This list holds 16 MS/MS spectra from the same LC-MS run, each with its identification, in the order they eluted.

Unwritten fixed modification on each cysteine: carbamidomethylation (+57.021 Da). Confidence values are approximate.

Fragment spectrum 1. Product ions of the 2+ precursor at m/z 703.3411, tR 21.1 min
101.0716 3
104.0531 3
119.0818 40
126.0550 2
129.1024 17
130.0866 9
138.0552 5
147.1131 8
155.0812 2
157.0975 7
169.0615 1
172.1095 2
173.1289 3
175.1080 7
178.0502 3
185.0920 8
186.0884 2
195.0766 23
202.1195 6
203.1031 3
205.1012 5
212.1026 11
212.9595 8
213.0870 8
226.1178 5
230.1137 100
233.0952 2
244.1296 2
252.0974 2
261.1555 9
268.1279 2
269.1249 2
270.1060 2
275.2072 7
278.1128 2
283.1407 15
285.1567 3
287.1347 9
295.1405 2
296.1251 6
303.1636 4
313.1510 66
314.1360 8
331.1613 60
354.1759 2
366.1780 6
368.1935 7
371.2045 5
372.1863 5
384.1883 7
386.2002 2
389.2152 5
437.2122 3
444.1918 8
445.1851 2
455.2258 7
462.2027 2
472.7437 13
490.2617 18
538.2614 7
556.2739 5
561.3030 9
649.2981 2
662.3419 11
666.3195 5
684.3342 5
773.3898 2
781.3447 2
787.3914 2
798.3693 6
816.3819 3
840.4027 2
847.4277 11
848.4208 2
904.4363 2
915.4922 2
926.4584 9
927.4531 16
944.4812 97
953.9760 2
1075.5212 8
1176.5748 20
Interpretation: TQTMPGQTATQNK [near certain, 99%]
Source protein: Transglutaminase-like domain-containing protein (DPMN_165243, A0A9D4EVQ6)
Annotated peaks:
101.0716 imm(Q)
104.0531 imm(M)
129.1024 y1-H2O
130.0866 y1-NH3
147.1131 y1
155.0812 int PG
186.0884 int GQ
202.1195 a2
205.1012 int TM-CO
212.1026 b2-H2O
213.0870 b2-NH3
230.1137 b2
233.0952 int TM
244.1296 y2-NH3
261.1555 y2
269.1249 int GQT-H2O
283.1407 int PGQ
287.1347 int GQT
303.1636 a3
313.1510 b3-H2O
314.1360 b3-NH3
331.1613 b3
371.2045 y3-H2O
372.1863 y3-NH3
384.1883 int PGQT
389.2152 y3
444.1918 b4-H2O
455.2258 int PGQTA
462.2027 b4
472.7437 y9²⁺
490.2617 y4
538.2614 y10²⁺
556.2739 int PGQTAT
561.3030 y5
662.3419 y6
847.4277 y8
927.4531 y9-NH3
944.4812 y9
1075.5212 y10
1176.5748 y11

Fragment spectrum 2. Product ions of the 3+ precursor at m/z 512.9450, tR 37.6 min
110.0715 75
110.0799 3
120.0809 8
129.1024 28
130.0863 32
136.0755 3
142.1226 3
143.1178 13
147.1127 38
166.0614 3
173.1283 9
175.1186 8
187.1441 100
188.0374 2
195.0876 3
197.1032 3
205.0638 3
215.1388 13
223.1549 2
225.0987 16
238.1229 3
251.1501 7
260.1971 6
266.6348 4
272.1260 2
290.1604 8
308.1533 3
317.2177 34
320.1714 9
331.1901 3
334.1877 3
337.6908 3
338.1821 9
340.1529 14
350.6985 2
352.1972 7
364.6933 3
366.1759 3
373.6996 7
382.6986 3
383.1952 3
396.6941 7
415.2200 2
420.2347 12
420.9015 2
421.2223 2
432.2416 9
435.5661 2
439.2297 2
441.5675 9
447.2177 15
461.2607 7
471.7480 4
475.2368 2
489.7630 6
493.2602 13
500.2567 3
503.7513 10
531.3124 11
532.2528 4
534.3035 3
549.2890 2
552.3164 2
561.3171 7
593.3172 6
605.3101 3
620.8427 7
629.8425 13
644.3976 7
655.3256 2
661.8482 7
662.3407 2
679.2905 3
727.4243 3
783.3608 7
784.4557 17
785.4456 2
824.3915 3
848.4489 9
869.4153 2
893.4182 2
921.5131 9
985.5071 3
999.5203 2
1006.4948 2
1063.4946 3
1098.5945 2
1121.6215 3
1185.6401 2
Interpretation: TLHSIHGM(+15.99)IVDGLK [near certain, 99%]
Source protein: Uncharacterized protein (DPMN_026951, A0A9D4LUD5)
Annotated peaks:
110.0715 imm(H)
129.1024 y1-H2O
130.0863 y1-NH3
147.1127 y1
187.1441 a2
195.0876 int HG
197.1032 int HS-CO
205.0638 int GM(+15.99)
215.1388 b2
223.1549 int LH-CO
225.0987 int HS
251.1501 int LH
260.1971 y2
272.1260 int VDG
317.2177 y3
320.1714 int LHS-H2O
334.1877 b3-H2O
338.1821 int LHS
352.1972 b3
364.6933 b7-H2O²⁺
373.6996 b7²⁺
415.2200 y4-NH3
421.2223 b4-H2O
432.2416 y4
439.2297 b4
441.5675 y12³⁺
447.2177 b8²⁺
461.2607 y9-CH4SO²⁺
475.2368 int HSIH
493.2602 y9²⁺
531.3124 y5
534.3035 b5-H2O
552.3164 b5
561.3171 y11-CH4SO²⁺
593.3172 y11²⁺
644.3976 y6
661.8482 y12²⁺
784.4557 y8-CH4SO
848.4489 y8
893.4182 b8
921.5131 y9-CH4SO
985.5071 y9
1098.5945 y10
1121.6215 y11-CH4SO
1185.6401 y11

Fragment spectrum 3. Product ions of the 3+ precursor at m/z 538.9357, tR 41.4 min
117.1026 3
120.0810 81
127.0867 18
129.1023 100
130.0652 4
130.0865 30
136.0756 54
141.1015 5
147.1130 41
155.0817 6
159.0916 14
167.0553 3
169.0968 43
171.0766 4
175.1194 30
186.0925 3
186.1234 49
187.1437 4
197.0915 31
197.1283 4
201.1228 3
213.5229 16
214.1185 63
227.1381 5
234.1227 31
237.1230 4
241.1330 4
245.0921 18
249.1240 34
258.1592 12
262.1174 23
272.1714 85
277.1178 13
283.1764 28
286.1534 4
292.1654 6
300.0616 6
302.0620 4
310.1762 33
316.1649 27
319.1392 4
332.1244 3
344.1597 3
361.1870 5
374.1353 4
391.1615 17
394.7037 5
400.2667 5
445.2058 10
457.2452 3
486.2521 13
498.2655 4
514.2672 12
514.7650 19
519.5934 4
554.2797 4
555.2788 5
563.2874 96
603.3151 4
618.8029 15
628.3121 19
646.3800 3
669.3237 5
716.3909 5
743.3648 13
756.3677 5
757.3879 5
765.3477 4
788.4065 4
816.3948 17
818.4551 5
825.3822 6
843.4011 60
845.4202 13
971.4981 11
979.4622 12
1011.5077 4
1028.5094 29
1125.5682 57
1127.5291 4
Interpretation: VNFEPGKSQNGFYK [near certain, 99%]
Source protein: Uncharacterized protein (DPMN_187041, A0A9D4I8P9)
Annotated peaks:
120.0810 imm(F)
127.0867 int PG-CO
129.1023 y1-H2O
130.0865 y1-NH3
136.0756 imm(Y)
147.1130 y1
155.0817 int PG
186.1234 a2
197.0915 b2-NH3
214.1185 b2
234.1227 int NF-CO
249.1240 y4-NH3²⁺
262.1174 int NF
277.1178 int FE
283.1764 int PGK
292.1654 y2-H2O
310.1762 y2
319.1392 int NGF
344.1597 b3-NH3
361.1870 b3
391.1615 int NFE
457.2452 y3
486.2521 y8²⁺
498.2655 int PGKSQ
514.2672 y4
514.7650 y9²⁺
554.2797 y10-H2O²⁺
563.2874 y10²⁺
618.8029 y11-H2O²⁺
628.3121 y5
756.3677 y6
825.3822 y7-H2O
843.4011 y7
971.4981 y8
1028.5094 y9
1125.5682 y10

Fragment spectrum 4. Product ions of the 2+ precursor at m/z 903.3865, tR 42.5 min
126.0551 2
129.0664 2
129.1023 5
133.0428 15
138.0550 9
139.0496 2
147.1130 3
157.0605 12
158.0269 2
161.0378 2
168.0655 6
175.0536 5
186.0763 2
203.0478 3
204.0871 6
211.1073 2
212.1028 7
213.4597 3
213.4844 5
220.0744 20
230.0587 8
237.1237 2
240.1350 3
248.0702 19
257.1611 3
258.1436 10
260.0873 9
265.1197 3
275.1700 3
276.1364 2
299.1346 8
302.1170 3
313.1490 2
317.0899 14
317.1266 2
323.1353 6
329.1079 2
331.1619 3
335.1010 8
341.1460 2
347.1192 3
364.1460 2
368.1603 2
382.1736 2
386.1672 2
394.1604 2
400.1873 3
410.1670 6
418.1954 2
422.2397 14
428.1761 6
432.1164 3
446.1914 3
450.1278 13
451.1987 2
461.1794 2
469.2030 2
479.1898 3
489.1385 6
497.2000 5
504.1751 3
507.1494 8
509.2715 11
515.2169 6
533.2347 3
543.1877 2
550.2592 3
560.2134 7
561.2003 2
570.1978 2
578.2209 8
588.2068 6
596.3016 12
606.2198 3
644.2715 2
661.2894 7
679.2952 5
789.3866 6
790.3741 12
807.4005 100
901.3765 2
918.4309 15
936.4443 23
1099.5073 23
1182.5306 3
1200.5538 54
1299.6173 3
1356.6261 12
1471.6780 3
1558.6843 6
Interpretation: CSSDGVTYEPNSSFQK [near certain, 99%]
Source protein: Uncharacterized protein (DPMN_031328, A0A9D4M2D1)
Annotated peaks:
129.1023 y1-H2O
133.0428 a1
147.1130 y1
212.1028 int PN
220.0744 a2
230.0587 b2-H2O
237.1237 int TY-CO
248.0702 b2
257.1611 y2-H2O
258.1436 y2-NH3
260.0873 int SDG
265.1197 int TY
275.1700 y2
276.1364 int FQ
299.1346 int PNS
317.0899 b3-H2O
323.1353 int EPN-H2O
335.1010 b3
341.1460 int EPN
347.1192 int SSDG
386.1672 int PNSS
394.1604 int TYE
422.2397 y3
428.1761 int EPNS
432.1164 b4-H2O
450.1278 b4
489.1385 b5-H2O
507.1494 b5
509.2715 y4
533.2347 int PNSSF
550.2592 y9²⁺
578.2209 a6
588.2068 b6-H2O
596.3016 y5
606.2198 b6
661.2894 int PNSSFQ
789.3866 y7-H2O
790.3741 y7-NH3
807.4005 y7
918.4309 y8-H2O
936.4443 y8
1099.5073 y9
1182.5306 y10-H2O
1200.5538 y10
1299.6173 y11
1356.6261 y12
1471.6780 y13
1558.6843 y14

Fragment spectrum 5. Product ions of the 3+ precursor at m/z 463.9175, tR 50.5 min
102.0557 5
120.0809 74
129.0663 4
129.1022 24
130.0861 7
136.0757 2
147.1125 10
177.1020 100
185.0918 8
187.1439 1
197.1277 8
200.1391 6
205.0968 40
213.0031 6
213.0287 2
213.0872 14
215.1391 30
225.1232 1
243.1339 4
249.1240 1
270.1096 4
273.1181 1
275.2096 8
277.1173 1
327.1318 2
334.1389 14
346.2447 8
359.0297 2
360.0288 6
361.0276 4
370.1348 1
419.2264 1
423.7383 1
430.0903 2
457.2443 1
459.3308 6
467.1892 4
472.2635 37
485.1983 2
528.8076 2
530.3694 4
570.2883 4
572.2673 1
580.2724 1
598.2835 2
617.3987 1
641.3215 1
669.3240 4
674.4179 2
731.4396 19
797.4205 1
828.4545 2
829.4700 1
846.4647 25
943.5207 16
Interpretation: GFEIPDGGSALAKK [near certain, 99%]
Source protein: C1q domain-containing protein (DPMN_163973, A0A9D4EUZ5)
Annotated peaks:
102.0557 imm(E)
120.0809 imm(F)
129.1022 y1-H2O
130.0861 y1-NH3
147.1125 y1
177.1020 a2
185.0918 int PD-CO
200.1391 int AK
205.0968 b2
213.0872 int PD
215.1391 int EI-CO
225.1232 int EI-H2O
243.1339 int EI
249.1240 int FE-CO
270.1096 int PDG
273.1181 int GGSA
275.2096 y2
277.1173 int FE
327.1318 int PDGG
334.1389 b3
346.2447 y3
423.7383 y9²⁺
459.3308 y4
472.2635 y10²⁺
485.1983 int PDGGSA
528.8076 y11²⁺
530.3694 y5
617.3987 y6
674.4179 y7
731.4396 y8
828.4545 y9-H2O
846.4647 y9
943.5207 y10

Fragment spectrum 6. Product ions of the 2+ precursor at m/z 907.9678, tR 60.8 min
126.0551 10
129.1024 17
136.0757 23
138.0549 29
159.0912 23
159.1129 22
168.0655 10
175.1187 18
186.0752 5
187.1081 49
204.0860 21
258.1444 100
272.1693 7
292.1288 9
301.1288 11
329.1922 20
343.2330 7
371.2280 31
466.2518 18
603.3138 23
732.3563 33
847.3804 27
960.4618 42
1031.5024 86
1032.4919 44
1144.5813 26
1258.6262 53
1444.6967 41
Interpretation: SVALWNIALDEHHGPR [near certain, 99%]
Annotated peaks:
159.0912 imm(W)
159.1129 a2
175.1187 y1
187.1081 b2
258.1444 b3
272.1693 y2
301.1288 int WN
329.1922 y3
343.2330 a4
371.2280 b4
466.2518 y4
603.3138 y5
732.3563 y6
847.3804 y7
960.4618 y8
1031.5024 y9
1144.5813 y10
1258.6262 y11
1444.6967 y12

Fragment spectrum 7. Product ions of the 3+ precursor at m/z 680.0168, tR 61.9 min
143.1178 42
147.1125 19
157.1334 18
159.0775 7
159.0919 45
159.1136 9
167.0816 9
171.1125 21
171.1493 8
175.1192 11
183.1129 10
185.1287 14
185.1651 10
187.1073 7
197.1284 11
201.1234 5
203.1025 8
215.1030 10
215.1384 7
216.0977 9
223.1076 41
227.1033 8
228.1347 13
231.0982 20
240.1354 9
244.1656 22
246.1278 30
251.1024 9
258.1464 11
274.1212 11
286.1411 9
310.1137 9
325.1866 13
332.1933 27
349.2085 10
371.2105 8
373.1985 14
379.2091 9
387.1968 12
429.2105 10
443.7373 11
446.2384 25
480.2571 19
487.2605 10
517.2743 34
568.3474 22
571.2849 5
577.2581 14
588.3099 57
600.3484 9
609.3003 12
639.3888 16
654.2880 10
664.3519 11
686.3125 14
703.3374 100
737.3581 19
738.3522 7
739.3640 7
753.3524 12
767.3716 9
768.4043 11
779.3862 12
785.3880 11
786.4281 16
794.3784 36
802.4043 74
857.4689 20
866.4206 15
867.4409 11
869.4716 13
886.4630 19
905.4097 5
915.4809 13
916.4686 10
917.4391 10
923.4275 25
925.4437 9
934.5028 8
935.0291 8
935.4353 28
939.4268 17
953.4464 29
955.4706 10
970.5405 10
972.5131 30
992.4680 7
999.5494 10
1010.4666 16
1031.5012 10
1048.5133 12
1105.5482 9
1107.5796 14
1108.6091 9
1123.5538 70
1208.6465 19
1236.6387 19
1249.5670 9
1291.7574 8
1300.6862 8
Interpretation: LAWVGHDSSIGIVDAANGQK [near certain, 99%]
Source protein: Actin-related protein 2/3 complex subunit (DPMN_024500, A0A9D4RBN6)
Annotated peaks:
143.1178 int IG-CO
147.1125 y1
157.1334 a2
159.0919 imm(W)
171.1125 int IG
183.1129 int SI-H2O
185.1287 b2
187.1073 int VD-CO
201.1234 int SI
215.1030 int VD
258.1464 y2-NH3
286.1411 y6-NH3²⁺
310.1137 int GHD
332.1933 y3
371.2105 b3
429.2105 y4-NH3
446.2384 y4
517.2743 y5
571.2849 y6-NH3
588.3099 y6
664.3519 b6
686.3125 y7-NH3
703.3374 y7
779.3862 b7
785.3880 y8-NH3
802.4043 y8
866.4206 b8
915.4809 y9
935.4353 b9-H2O
953.4464 b9
972.5131 y10
1048.5133 b10-H2O
1105.5482 b11-H2O
1123.5538 b11
1208.6465 a12
1236.6387 b12

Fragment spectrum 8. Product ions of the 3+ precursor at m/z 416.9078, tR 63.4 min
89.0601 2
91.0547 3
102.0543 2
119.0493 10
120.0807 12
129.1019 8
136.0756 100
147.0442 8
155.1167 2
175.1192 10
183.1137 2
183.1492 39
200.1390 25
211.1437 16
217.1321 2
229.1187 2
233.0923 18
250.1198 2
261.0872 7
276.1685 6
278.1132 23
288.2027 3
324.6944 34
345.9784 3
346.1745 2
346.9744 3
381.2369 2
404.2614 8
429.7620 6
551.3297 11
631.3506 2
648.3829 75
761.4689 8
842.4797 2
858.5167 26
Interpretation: YNIPLPFKTR [near certain, 99%]
Annotated peaks:
120.0807 imm(F)
136.0756 imm(Y)
175.1192 y1
183.1492 int IP-CO
211.1437 int IP
250.1198 a2
261.0872 b2-NH3
276.1685 y2
278.1132 b2
324.6944 y5²⁺
381.2369 y6²⁺
404.2614 y3
429.7620 y7²⁺
551.3297 y4
631.3506 y5-NH3
648.3829 y5
761.4689 y6
858.5167 y7

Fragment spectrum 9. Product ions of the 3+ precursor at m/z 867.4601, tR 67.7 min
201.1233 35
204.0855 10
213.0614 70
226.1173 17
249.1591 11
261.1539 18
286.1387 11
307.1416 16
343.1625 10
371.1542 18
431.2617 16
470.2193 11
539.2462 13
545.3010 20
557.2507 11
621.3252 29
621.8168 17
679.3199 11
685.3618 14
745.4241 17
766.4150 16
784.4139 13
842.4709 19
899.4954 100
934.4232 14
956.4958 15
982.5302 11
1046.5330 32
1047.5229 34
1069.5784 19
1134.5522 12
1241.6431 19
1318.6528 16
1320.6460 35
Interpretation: TVPGSESVKVTAIGDLM(+15.99)GPSINGLNK [very likely, 90%]
Source protein: Uncharacterized protein (DPMN_036568, A0A9D4M9N4)
Annotated peaks:
201.1233 b2
261.1539 y2
286.1387 int IGD
371.1542 int PGSE
431.2617 y4
545.3010 y5
745.4241 y7
842.4709 y8
899.4954 y9
982.5302 y10-CH4SO
1046.5330 y10
1241.6431 y25-NH3²⁺

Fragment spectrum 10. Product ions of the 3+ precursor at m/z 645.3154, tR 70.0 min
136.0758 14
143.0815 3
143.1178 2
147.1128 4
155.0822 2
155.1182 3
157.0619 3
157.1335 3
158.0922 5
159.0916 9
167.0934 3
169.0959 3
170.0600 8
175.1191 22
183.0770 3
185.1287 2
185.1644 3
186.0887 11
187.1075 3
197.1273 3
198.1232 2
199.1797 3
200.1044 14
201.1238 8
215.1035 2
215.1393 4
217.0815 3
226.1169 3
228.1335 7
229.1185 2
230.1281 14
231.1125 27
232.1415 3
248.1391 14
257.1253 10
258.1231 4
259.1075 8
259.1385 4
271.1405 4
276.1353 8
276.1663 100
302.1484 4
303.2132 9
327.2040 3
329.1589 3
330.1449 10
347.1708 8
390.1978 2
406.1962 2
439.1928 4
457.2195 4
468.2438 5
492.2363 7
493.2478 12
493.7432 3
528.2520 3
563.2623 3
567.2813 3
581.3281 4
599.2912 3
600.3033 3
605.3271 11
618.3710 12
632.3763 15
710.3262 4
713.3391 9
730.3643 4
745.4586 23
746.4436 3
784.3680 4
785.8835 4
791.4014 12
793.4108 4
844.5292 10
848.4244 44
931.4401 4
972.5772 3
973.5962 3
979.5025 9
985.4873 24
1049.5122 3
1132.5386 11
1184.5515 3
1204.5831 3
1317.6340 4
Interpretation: QFAQAANAFHGWLTDTR [near certain, 99%]
Annotated peaks:
143.0815 int AA
158.0922 y1-NH3
159.0916 imm(W)
175.1191 y1
186.0887 int AN
197.1273 int LT-H2O
200.1044 int AQ
215.1393 int LT
217.0815 int TD
248.1391 a2
257.1253 int AAN
258.1231 b2-H2O
259.1075 b2-NH3
259.1385 y2-NH3
271.1405 int AQA
276.1353 b2
276.1663 y2
329.1589 b3-H2O
330.1449 b3-NH3
347.1708 b3
457.2195 b4-H2O
492.2363 y4
493.2478 y8²⁺
528.2520 b5-H2O
563.2623 b11-H2O²⁺
599.2912 b6-H2O
605.3271 y5
713.3391 b7-H2O
730.3643 y13²⁺
784.3680 b8-H2O
785.8835 y14-NH3²⁺
791.4014 y6
848.4244 y7
931.4401 b9-H2O
985.4873 y8
1132.5386 y9
1317.6340 y11

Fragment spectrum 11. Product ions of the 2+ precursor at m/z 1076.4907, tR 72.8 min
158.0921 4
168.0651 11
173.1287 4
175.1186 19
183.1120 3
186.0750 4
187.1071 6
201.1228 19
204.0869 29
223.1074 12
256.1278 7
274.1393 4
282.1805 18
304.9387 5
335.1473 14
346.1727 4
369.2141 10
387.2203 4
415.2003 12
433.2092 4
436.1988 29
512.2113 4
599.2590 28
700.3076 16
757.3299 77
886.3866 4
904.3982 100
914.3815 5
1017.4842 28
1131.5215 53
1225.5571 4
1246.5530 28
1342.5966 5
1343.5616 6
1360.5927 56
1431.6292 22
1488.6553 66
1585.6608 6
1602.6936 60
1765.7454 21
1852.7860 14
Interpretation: LSVSYNGANDNIFGTYTCR [near certain, 99%]
Source protein: Uncharacterized protein (DPMN_031592, A0A9D4M2L8)
Annotated peaks:
158.0921 y1-NH3
173.1287 a2
175.1186 y1
183.1120 b2-H2O
187.1071 int SV
201.1228 b2
256.1278 int SVS-H2O
274.1393 int SVS
282.1805 b3-H2O
335.1473 y2
369.2141 b4-H2O
387.2203 b4
436.1988 y3
599.2590 y4
700.3076 y5
757.3299 y6
886.3866 y7-H2O
904.3982 y7
1017.4842 y8
1131.5215 y9
1246.5530 y10
1342.5966 y11-H2O
1343.5616 y11-NH3
1360.5927 y11
1431.6292 y12
1488.6553 y13
1585.6608 y14-NH3
1602.6936 y14
1765.7454 y15
1852.7860 y16

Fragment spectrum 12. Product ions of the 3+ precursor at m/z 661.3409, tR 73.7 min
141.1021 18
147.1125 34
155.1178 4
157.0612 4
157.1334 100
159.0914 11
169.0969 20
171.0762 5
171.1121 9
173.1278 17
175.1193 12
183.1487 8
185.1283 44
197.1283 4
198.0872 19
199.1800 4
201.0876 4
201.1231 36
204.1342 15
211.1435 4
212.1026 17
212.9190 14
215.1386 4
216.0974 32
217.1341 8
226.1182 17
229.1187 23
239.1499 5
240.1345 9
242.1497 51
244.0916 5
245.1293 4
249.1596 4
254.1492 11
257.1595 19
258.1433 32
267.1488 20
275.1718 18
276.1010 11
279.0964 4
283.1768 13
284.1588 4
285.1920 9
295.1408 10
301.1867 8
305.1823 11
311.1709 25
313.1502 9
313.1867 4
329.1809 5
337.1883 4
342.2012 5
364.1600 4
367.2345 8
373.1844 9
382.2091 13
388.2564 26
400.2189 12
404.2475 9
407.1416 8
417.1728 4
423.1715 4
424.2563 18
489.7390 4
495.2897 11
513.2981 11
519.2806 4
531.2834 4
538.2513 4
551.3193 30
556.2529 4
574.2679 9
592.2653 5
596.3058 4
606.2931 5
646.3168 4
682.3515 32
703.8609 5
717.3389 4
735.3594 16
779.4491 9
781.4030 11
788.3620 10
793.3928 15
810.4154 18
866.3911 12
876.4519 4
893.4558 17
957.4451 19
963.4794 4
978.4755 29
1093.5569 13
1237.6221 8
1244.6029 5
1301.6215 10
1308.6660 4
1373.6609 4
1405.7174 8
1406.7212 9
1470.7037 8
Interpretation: ALGASLPAGSSLM(+15.99)QMYLQK [near certain, 99%]
Source protein: Vitellogenin domain-containing protein (DPMN_192633, A0A9D4BFA6)
Annotated peaks:
147.1125 y1
157.1334 a2
185.1283 b2
198.0872 int GAS-H2O
216.0974 int GAS
226.1182 int PAG
242.1497 b3
257.1595 y2-H2O
258.1433 y2-NH3
275.1718 y2
285.1920 a4
313.1502 int PAGS
313.1867 b4
329.1809 int LGAS
382.2091 b5-H2O
388.2564 y3
400.2189 b5
407.1416 int M(+15.99)QM
423.1715 int QMY
495.2897 b6-H2O
513.2981 b6
551.3193 y4
682.3515 y5
735.3594 y13²⁺
793.3928 y6-NH3
810.4154 y6
893.4558 y7-CH4SO
957.4451 y7
1237.6221 y11-CH4SO
1244.6029 y10
1301.6215 y11
1308.6660 y12-CH4SO
1405.7174 y13-CH4SO
1406.7212 y13-CH4SO+i

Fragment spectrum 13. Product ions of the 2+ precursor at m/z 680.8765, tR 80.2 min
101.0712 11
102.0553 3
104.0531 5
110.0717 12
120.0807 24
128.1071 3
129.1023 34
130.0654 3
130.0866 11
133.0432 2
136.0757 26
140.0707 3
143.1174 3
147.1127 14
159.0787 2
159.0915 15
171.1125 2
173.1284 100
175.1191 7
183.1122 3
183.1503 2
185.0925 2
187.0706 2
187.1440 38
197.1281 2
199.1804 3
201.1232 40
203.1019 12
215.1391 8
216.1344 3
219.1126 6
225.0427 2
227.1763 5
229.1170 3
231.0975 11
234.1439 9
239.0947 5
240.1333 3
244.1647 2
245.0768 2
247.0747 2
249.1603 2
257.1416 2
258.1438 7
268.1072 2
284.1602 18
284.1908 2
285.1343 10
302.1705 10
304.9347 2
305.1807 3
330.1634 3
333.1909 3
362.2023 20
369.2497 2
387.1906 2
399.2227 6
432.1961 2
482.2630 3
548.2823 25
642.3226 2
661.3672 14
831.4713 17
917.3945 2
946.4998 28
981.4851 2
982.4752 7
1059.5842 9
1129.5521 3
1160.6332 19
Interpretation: TVTIDGLLWGASK [near certain, 99%]
Source protein: Translation elongation factor EF1B beta/delta subunit guanine nucleotide exchange domain-containing protein (DPMN_124029, A0A9D4GVE3)
Annotated peaks:
129.1023 y1-H2O
130.0866 y1-NH3
143.1174 int GL-CO
147.1127 y1
159.0915 imm(W)
171.1125 int GL
173.1284 a2
183.1122 b2-H2O
187.1440 int TI-CO
197.1281 int TI-H2O
199.1804 int LL-CO
201.1232 b2
215.1391 int TI
216.1344 y2-H2O
227.1763 int LL
229.1170 int ID
234.1439 y2
284.1602 b3-H2O
302.1705 b3
305.1807 y3
330.1634 int TID
362.2023 y4
399.2227 int IDGL
548.2823 y5
661.3672 y6
831.4713 y8
946.4998 y9
1059.5842 y10
1160.6332 y11

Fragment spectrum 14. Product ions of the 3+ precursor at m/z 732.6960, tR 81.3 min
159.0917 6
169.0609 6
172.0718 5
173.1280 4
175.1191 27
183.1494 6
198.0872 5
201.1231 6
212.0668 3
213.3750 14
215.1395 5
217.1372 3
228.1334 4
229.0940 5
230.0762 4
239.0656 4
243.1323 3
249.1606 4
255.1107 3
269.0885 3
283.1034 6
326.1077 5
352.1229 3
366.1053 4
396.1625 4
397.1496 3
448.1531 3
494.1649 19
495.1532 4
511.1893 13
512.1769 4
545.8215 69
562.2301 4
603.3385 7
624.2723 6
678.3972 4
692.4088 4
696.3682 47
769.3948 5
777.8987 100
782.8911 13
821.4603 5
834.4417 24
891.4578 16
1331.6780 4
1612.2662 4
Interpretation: EGGGNNIYGEDIREFLSGIR [very likely, 90%]
Source protein: Glutathione synthetase (DPMN_140451, A0A9D4JHE7)
Annotated peaks:
169.0609 b2-H2O
172.0718 int GN
173.1280 int LS-CO
175.1191 y1
201.1231 int LS
228.1334 int NI
229.0940 int NN
283.1034 b4-H2O
397.1496 b5-H2O
511.1893 b6-H2O
512.1769 b6-NH3
545.8215 y9²⁺
603.3385 y10²⁺
624.2723 b7-H2O
692.4088 y6
696.3682 y12²⁺
777.8987 y13²⁺
834.4417 y14²⁺
891.4578 y15²⁺

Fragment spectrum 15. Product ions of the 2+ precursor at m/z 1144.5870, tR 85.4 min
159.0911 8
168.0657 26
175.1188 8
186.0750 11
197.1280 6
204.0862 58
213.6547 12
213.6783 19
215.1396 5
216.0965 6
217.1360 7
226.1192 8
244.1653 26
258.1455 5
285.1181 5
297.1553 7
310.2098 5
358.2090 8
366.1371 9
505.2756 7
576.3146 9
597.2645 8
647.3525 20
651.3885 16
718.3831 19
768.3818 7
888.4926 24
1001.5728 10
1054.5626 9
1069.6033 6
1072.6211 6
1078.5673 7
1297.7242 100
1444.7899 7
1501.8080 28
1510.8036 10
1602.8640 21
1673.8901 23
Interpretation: GDANSGLATGFPQALGLAAAFNPK [near certain, 99%]
Source protein: Fibronectin type III-like domain-containing protein (DPMN_050007, A0A9D4HLU8)
Annotated peaks:
216.0965 a3
226.1192 int PQ
244.1653 y2
258.1455 int SGL
297.1553 int PQA
358.2090 y3
505.2756 y4
576.3146 y5
597.2645 b7-H2O
647.3525 y6
718.3831 y7
888.4926 y9
1001.5728 y10
1072.6211 y11
1297.7242 y13
1444.7899 y14
1501.8080 y15
1602.8640 y16
1673.8901 y17

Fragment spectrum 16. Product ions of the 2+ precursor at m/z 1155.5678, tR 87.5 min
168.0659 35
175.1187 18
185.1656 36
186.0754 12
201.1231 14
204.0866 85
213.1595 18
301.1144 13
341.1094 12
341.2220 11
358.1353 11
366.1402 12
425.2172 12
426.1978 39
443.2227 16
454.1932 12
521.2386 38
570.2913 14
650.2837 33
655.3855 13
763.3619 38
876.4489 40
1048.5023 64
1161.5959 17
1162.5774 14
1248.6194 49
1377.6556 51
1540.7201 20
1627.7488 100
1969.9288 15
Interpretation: VIQGDGISYESLGDILENMEK [near certain, 99%]
Source protein: Nicotinamide phosphoribosyltransferase (DPMN_130006, A0A9D4H6T9)
Annotated peaks:
185.1656 a2
201.1231 int IS
213.1595 b2
301.1144 int QGD
341.2220 b3
358.1353 int QGDG
521.2386 y4
570.2913 b6
650.2837 y5
763.3619 y6
876.4489 y7
1048.5023 y9
1161.5959 y10
1248.6194 y11
1377.6556 y12
1540.7201 y13
1627.7488 y14
1969.9288 y18

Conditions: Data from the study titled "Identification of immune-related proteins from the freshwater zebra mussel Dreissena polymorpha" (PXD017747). Organism(s): Dreissena polymorpha. Protein digestion was performed with trypsin. Instrument = Q Exactive HF.